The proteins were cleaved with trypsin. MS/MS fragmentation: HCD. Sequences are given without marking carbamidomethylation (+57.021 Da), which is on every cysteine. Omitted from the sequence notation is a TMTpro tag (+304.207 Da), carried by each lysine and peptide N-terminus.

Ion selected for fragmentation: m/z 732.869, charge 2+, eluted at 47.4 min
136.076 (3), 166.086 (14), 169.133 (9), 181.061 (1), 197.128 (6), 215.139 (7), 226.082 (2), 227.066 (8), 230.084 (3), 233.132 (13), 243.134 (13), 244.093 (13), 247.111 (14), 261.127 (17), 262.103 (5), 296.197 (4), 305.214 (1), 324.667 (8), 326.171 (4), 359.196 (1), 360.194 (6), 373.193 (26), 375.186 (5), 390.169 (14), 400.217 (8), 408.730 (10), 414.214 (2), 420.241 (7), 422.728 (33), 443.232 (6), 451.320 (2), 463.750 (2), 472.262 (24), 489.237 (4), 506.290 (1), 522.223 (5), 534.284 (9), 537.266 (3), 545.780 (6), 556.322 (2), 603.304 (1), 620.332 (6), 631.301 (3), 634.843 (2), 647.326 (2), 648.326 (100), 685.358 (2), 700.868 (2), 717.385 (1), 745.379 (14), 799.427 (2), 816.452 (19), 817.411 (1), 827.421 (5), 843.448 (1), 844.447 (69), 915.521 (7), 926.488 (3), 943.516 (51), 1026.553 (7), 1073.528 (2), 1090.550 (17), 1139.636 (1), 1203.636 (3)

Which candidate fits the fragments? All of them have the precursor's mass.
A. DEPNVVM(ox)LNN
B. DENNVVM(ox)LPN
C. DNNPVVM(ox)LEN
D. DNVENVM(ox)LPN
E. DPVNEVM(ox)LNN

(C)

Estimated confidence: secure
Assignments: 648.326 (b3), 844.447 (b5), 943.516 (b6), 816.452 (a5), 261.127 (internal-M(ox)L), 1090.550 (b7), 390.169 (internal-M(ox)LE), 247.111 (internal-VM(ox)), 745.379 (b4), 243.134 (internal-LE), 233.132 (internal-M(ox)L-CO), 244.093 (y2-H2O), 169.133 (internal-PV-CO), 534.284 (b2), 1026.553 (b7-CH4SO), 215.139 (internal-LE-CO), 915.521 (a6), 420.241 (b1), 197.128 (internal-PV), 443.232 (internal-PVVM(ox)), 620.332 (a3), 360.194 (internal-VM(ox)L), 262.103 (y2), 827.421 (b5-NH3), 522.223 (y4), 375.186 (y3), 296.197 (internal-PVV), 489.237 (internal-VM(ox)LE), 631.301 (b3-NH3), 926.488 (b6-NH3), 1203.636 (b8), 700.868 (parent-CH4SO++), 685.358 (internal-PVVM(ox)LE), 1073.528 (b7-NH3), 817.411 (y7), 717.385 (a4), 305.214 (tag ion), 1139.636 (b8-CH4SO), 506.290 (a2)